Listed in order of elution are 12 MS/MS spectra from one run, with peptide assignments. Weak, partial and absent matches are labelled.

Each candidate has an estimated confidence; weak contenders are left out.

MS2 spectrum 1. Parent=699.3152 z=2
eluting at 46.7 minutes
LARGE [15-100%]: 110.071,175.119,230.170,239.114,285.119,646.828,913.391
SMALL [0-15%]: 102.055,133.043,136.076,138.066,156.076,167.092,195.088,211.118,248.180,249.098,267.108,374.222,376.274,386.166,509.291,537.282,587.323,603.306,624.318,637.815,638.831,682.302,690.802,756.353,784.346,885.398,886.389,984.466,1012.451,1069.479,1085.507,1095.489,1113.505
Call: (+229.16)-GSYSC(+57.02)EVTHE
Certainty: high, 99%
Alternatives: none in contention
Theoretical neutral mass: 1396.6132 Da | Bond coverage: 7 of 9 | Order taken from the database: G1-S2, H9-E10
Explained peaks: imm(E) at 102.06; imm(H) at 110.07; imm(C(cam)) at 133.04; imm(Y) at 136.08; TH-CO internal at 211.12; cleaved tag at 230.17; TH internal at 239.11; y2-H2O at 267.11; y2 at 285.12; b2 at 374.22; y3 at 386.17; a3 at 509.29; b3 at 537.28; b4 at 624.32; p-NH3²⁺ at 690.80; a5 at 756.35; b5 at 784.35; a6 at 885.40; b6 at 913.39; a7 at 984.47; b7 at 1012.45; a8 at 1085.51; b8-H2O at 1095.49; b8 at 1113.51

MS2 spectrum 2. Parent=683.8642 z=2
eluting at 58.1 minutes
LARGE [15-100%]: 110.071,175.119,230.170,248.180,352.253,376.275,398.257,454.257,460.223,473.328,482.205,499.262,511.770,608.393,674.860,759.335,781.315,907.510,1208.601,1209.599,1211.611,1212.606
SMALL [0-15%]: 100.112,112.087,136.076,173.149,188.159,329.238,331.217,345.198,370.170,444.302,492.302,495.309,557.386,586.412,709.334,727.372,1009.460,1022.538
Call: (+229.16)-DDSPDLPK(+229.16), carrying a sodium ion in place of a proton (+21.982 Da) at an undetermined site
Certainty: fairly high, 90%
Alternatives: none in contention
From protein: Albumin (ALB, P02769) | Taxon: Bos taurus
Explained peaks: cleaved tag at 230.17; b1 at 345.20; y1 at 376.28; y6²⁺ at 454.26; b2 at 460.22; y2 at 473.33; y7²⁺ at 511.77; y3 at 586.41; p-H2O²⁺ at 674.86; b5 at 781.32; y6 at 907.51; y7 at 1022.54

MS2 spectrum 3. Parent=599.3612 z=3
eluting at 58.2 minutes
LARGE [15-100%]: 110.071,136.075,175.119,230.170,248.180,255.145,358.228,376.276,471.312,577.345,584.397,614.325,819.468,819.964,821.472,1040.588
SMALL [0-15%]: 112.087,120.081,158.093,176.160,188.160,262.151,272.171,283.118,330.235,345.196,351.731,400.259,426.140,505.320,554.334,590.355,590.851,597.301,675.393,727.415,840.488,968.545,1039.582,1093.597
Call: (+229.16)-DK(+229.16)PPPNIELTGR at M+1
Certainty: low, 50%
Alternatives: none in contention
Explained peaks: imm(R-NH3) at 112.09; y1-NH3 at 158.09; y1 at 175.12; cleaved tag at 230.17; b1 at 345.20; b2²⁺ at 351.73; b3²⁺ at 400.26; b6²⁺ at 554.33; b8²⁺ at 675.39; y10 at 1093.60

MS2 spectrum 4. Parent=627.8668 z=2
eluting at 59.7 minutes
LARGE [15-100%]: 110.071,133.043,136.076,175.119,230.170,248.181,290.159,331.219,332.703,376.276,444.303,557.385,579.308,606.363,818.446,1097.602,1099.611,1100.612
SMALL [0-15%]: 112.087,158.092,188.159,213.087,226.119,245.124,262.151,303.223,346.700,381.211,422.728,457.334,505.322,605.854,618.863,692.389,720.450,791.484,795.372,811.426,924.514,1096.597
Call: (+229.16)-TLIYATTSR
Certainty: medium, 75%
Alternatives: none in contention
Explained peaks: imm(R-NH3) at 112.09; imm(Y) at 136.08; y1-NH3 at 158.09; y1 at 175.12; cleaved tag at 230.17; y2-NH3 at 245.12; y2 at 262.15; a1 at 303.22; b1 at 331.22; b2 at 444.30; b3 at 557.39; p-H2O²⁺ at 618.86; b4 at 720.45; b5 at 791.48; y7 at 811.43; y8 at 924.51

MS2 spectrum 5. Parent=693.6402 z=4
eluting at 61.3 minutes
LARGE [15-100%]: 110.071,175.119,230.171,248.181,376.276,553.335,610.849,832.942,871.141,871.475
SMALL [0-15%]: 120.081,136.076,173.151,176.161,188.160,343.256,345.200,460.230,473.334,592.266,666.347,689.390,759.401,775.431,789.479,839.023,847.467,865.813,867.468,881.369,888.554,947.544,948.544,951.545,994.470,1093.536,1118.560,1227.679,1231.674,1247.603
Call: (+229.16)-DSC(+57.02)MGTLVVK(+229.16)N(+0.98)GGK(+229.16)EEK(+229.16) at M+2
Certainty: fairly high, 90%
Alternatives: none in contention
Theoretical neutral mass: 2768.5224 Da | Bond coverage: 9 of 16 | From protein: Complement C3 (C3, Q2UVX4) | Taxon: Bos taurus | Order taken from the database: S2-C3, M4-T6, G12-E16
Explained peaks: cleaved tag at 230.17; b1 at 345.20; y1 at 376.28; y6²⁺ at 553.34; b3 at 592.27; y7²⁺ at 610.85; b10²⁺ at 775.43; y8²⁺ at 789.48; b11²⁺ at 832.94; y9²⁺ at 839.02; b6 at 881.37; y10²⁺ at 888.55; b7 at 994.47; b8 at 1093.54

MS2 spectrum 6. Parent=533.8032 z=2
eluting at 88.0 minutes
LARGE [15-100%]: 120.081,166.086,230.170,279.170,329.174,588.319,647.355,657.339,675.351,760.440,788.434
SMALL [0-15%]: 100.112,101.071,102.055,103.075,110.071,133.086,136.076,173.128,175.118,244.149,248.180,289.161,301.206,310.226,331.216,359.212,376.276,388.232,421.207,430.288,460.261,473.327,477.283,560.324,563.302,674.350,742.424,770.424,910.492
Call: (+229.16)-ETQSIIF
Certainty: high, 99%
Alternatives: none in contention
Theoretical neutral mass: 1065.5909 Da | Bond coverage: 6 of 6 | Order taken from the database: none
Explained peaks: imm(Q) at 101.07; imm(E) at 102.06; imm(F) at 120.08; y1 at 166.09; cleaved tag at 230.17; y2 at 279.17; a1 at 331.22; b1 at 359.21; b2 at 460.26; a3 at 560.32; b3 at 588.32; a4 at 647.36; b4-H2O at 657.34; b4 at 675.35; a5 at 760.44; b5-H2O at 770.42; b5 at 788.43

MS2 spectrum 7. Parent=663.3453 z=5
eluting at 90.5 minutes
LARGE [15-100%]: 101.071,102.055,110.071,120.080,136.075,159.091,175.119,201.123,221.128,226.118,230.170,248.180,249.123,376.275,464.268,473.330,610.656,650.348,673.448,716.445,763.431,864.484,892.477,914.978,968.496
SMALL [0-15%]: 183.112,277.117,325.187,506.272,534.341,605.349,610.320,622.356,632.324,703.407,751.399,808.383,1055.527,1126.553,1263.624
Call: (+229.16)-FSWIEVTFENPQVQIHASPEHVVMTR at M+2
Certainty: fairly high, 85%
Alternatives: none in contention
Theoretical neutral mass: 3309.6808 Da | Bond coverage: 12 of 25 | From protein: Inter-alpha-trypsin inhibitor heavy chain H4 (ITIH4, Q3T052) | Taxon: Bos taurus | Order taken from the database: F1-S2, V6-N10, P11-I15, P19-H21, V23-T25
Explained peaks: imm(Q) at 101.07; imm(E) at 102.06; imm(H) at 110.07; imm(F) at 120.08; imm(W) at 159.09; y1 at 175.12; VT-H2O internal at 183.11; VT internal at 201.12; TF-CO internal at 221.13; PQ internal at 226.12; cleaved tag at 230.17; TF internal at 249.12; FE internal at 277.12; PQV internal at 325.19; b2 at 464.27; y4 at 506.27; y5 at 605.35; y16³⁺ at 610.32; y16³⁺ iso1 at 610.66; a3 at 622.36; y11²⁺ at 632.32; b3 at 650.35; b4 at 763.43; a5 at 864.48; b5 at 892.48; y16²⁺ at 914.98; y8 at 968.50; y9 at 1055.53; y10 at 1126.55; y11 at 1263.62

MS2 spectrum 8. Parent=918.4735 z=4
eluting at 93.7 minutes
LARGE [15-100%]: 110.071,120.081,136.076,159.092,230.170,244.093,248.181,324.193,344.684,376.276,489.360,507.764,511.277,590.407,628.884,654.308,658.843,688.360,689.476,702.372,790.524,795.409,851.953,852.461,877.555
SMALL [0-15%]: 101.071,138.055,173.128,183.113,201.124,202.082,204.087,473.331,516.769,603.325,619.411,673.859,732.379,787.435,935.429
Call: (+229.16)-FSSHVSGTVGQFYQDVLWGPLDTADDSK(+229.16)R
Certainty: low, 40%
Alternatives: none in contention
Explained peaks: imm(Q) at 101.07; imm(H) at 110.07; imm(F) at 120.08; imm(Y) at 136.08; imm(W) at 159.09; cleaved tag at 230.17; b4²⁺ at 344.68; b8-H2O²⁺ at 507.76; y7²⁺ at 511.28; b8²⁺ at 516.77; y3 at 619.41; b11²⁺ at 658.84; y10²⁺ at 673.86; b4 at 688.36; y11²⁺ at 702.37; b12²⁺ at 732.38; b5 at 787.44; y12²⁺ at 795.41; y13²⁺ at 851.95; y13²⁺ iso1 at 852.46

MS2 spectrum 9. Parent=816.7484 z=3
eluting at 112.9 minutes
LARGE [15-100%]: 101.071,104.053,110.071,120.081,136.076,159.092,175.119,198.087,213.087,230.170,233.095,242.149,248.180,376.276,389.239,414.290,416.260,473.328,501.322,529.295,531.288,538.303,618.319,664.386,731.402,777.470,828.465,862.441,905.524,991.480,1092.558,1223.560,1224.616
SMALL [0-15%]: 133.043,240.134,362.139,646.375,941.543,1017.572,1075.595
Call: (+229.16)-ALSYLQSTMMTEMLSDLQR at M+1
Certainty: high, 99%
Alternatives: none in contention
Theoretical neutral mass: 2446.2109 Da | Bond coverage: 12 of 18 | From protein: Apolipoprotein B (APOB, E1BNR0) | Taxon: Bos taurus | Order taken from the database: A1-L2, S7-T11, L17-Q18
Explained peaks: imm(Q) at 101.07; imm(M) at 104.05; imm(Y) at 136.08; y1 at 175.12; cleaved tag at 230.17; TM internal at 233.10; LQ internal at 242.15; MTE internal at 362.14; b2 at 414.29; y3 at 416.26; a3 at 473.33; b3 at 501.32; y4 at 531.29; y5 at 618.32; b4-H2O at 646.38; b4 at 664.39; y6 at 731.40; b5 at 777.47; y7 at 862.44; b6 at 905.52; y8 at 991.48; b8-H2O at 1075.60

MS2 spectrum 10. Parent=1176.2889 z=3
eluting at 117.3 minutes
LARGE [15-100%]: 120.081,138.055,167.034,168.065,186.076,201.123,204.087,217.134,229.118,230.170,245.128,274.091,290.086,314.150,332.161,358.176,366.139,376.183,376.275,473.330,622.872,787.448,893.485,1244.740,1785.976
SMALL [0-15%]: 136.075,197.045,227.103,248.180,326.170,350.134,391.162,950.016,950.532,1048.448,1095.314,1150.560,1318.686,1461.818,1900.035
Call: EVFAPFSIFQDSFLIPDISEPGTWK(+229.16)ISAR
Certainty: fairly high, 90%
Alternatives: none in contention
Theoretical neutral mass: 3525.8387 Da | Bond coverage: 7 of 28 | Order taken from the database: E1-V2, A4-I8, F9-L14, P16-D17, I18-E20, P21-R29
Explained peaks: imm(F) at 120.08; a2 at 201.12; PF-CO internal at 217.13; EP internal at 227.10; b2 at 229.12; cleaved tag at 230.17; PF internal at 245.13; PFS-H2O internal at 314.15; IPD internal at 326.17; PFS internal at 332.16; DSF internal at 350.13; b3-H2O at 358.18; b3 at 376.18; FQD internal at 391.16; y9²⁺ at 622.87; y12²⁺ at 787.45; y14²⁺ at 893.49; y15²⁺ at 950.02; y9 at 1244.74; y21²⁺ at 1318.69; y14 at 1785.98

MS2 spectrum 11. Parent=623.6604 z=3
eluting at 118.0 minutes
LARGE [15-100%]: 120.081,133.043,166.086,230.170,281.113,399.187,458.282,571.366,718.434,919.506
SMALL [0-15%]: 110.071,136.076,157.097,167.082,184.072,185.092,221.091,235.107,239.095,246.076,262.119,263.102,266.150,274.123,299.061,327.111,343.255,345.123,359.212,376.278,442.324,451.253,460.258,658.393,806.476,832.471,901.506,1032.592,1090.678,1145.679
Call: (+229.16)-EVIFNSLLC(+57.02)PSVDF
Certainty: high, 99%
Alternatives: none in contention
Theoretical neutral mass: 1867.9593 Da | Bond coverage: 10 of 13 | From protein: Alpha-2-macroglobulin (A2M, Q7SIH1) | Taxon: Bos taurus | Order taken from the database: C9-V12
Explained peaks: imm(F) at 120.08; imm(C(cam)) at 133.04; PS-CO internal at 157.10; y1 at 166.09; PS-H2O internal at 167.08; PS internal at 185.09; cleaved tag at 230.17; FN internal at 262.12; y2-H2O at 263.10; LC(+57.02) internal at 274.12; y2 at 281.11; C(+57.02)PS-H2O internal at 327.11; C(+57.02)PS internal at 345.12; b1 at 359.21; PSVD internal at 399.19; b2 at 458.28; b3 at 571.37; b4 at 718.43; b5 at 832.47; b6-H2O at 901.51; b6 at 919.51; b7 at 1032.59; b8 at 1145.68

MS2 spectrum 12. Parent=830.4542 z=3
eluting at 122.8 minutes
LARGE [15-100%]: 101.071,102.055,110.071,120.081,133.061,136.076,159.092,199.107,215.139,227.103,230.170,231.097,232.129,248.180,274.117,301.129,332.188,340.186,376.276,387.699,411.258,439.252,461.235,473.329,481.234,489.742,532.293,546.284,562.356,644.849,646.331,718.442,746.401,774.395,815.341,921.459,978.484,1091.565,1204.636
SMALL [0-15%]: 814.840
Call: (+229.16)-SSQNQFGILTLSWNIPELVN
Certainty: fairly high, 90%
Alternatives: none in contention
Theoretical neutral mass: 2488.3165 Da | Bond coverage: 9 of 19 | From protein: Complement C3 (C3, Q2UVX4) | Taxon: Bos taurus | Order taken from the database: S1-Q3, T10-L18
Explained peaks: imm(Q) at 101.07; imm(E) at 102.06; imm(F) at 120.08; y1 at 133.06; imm(W) at 159.09; cleaved tag at 230.17; y2 at 232.13; IPE internal at 340.19; PELV internal at 439.25; b3 at 532.29; b4 at 646.33; a5 at 746.40; b5 at 774.40; b6 at 921.46; b7 at 978.48; b8 at 1091.57; b9 at 1204.64

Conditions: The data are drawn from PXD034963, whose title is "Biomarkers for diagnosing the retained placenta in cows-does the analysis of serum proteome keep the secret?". Sample source (organism): Bos taurus. Experimental condition: material: serum; time: 12-24 h after calving; mixed groups: retained placenta and physiologic puerperium samples plus pooled internal standard. The protease here was trypsin. Acquisition was done on Q Exactive.